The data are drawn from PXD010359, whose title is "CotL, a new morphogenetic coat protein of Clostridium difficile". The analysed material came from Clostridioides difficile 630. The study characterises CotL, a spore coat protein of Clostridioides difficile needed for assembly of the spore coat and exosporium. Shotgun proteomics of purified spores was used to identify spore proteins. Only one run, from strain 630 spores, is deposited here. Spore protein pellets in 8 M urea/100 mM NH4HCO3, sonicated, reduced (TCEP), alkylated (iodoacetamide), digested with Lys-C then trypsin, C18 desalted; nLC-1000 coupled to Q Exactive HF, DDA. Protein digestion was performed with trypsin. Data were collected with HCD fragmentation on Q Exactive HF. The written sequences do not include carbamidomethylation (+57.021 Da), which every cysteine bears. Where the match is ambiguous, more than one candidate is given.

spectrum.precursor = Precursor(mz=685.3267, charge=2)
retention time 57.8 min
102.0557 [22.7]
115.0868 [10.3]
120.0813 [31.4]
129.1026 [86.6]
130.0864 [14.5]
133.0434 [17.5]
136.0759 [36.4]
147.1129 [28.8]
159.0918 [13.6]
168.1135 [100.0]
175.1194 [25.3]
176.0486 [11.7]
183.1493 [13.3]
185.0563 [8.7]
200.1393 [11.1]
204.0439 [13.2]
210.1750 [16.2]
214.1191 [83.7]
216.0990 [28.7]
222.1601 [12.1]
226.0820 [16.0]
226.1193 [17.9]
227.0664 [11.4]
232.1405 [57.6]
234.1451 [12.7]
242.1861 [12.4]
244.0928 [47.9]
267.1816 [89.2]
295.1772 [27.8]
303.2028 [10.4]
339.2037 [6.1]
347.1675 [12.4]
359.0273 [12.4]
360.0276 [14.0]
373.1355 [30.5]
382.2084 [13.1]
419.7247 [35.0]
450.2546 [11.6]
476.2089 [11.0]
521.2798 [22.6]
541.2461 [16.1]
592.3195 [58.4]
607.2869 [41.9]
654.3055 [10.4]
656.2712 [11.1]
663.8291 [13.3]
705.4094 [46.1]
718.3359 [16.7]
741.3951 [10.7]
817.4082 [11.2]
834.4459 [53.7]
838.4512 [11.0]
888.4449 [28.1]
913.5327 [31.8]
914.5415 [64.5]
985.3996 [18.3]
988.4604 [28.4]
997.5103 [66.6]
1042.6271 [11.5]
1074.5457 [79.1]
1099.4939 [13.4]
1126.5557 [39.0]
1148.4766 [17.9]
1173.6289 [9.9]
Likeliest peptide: NEEYELAAQFR
Confidence in the match: good
Chemical formula: C60H88N16O21
Matched intensity: 30%
Bonds covered: 7 of 10
Protein: Activator of protein kinase McsB (mcsA, Q18CA7)
Position in protein: 143-153
Protein's organism: Clostridioides difficile
Neutral mass: 1368.639 Da
Order not fixed by the main ion series: N1-E2, A8-F10
Peaks accounted for:
102.0557 [22.7] (Imm-E)
115.0868 [10.3] (unknown)
120.0813 [31.4] (Imm-F)
129.1026 [86.6] (unknown)
130.0864 [14.5] (unknown)
133.0434 [17.5] (unknown)
136.0759 [36.4] (Imm-Y)
147.1129 [28.8] (unknown)
159.0918 [13.6] (unknown)
168.1135 [100.0] (unknown)
175.1194 [25.3] (y1)
176.0486 [11.7] (unknown)
183.1493 [13.3] (unknown)
185.0563 [8.7] (unknown)
200.1393 [11.1] (unknown)
204.0439 [13.2] (unknown)
210.1750 [16.2] (unknown)
214.1191 [83.7] (unknown)
216.0990 [28.7] (a2)
222.1601 [12.1] (unknown)
226.0820 [16.0] (b2-H2O)
226.1193 [17.9] (unknown)
227.0664 [11.4] (b2-NH3)
232.1405 [57.6] (unknown)
234.1451 [12.7] (unknown)
242.1861 [12.4] (unknown)
244.0928 [47.9] (b2)
267.1816 [89.2] (unknown)
295.1772 [27.8] (unknown)
303.2028 [10.4] (unknown)
339.2037 [6.1] (unknown)
347.1675 [12.4] (unknown)
359.0273 [12.4] (unknown)
360.0276 [14.0] (unknown)
373.1355 [30.5] (b3)
382.2084 [13.1] (unknown)
419.7247 [35.0] (unknown)
450.2546 [11.6] (unknown)
476.2089 [11.0] (unknown)
521.2798 [22.6] (y4)
541.2461 [16.1] (unknown)
592.3195 [58.4] (y5)
607.2869 [41.9] (unknown)
654.3055 [10.4] (unknown)
656.2712 [11.1] (unknown)
663.8291 [13.3] (unknown)
705.4094 [46.1] (y6)
718.3359 [16.7] (unknown)
741.3951 [10.7] (unknown)
817.4082 [11.2] (unknown)
834.4459 [53.7] (y7)
838.4512 [11.0] (unknown)
888.4449 [28.1] (unknown)
913.5327 [31.8] (unknown)
914.5415 [64.5] (unknown)
985.3996 [18.3] (unknown)
988.4604 [28.4] (unknown)
997.5103 [66.6] (y8)
1042.6271 [11.5] (unknown)
1074.5457 [79.1] (unknown)
1099.4939 [13.4] (unknown)
1126.5557 [39.0] (y9)
1148.4766 [17.9] (unknown)
1173.6289 [9.9] (unknown)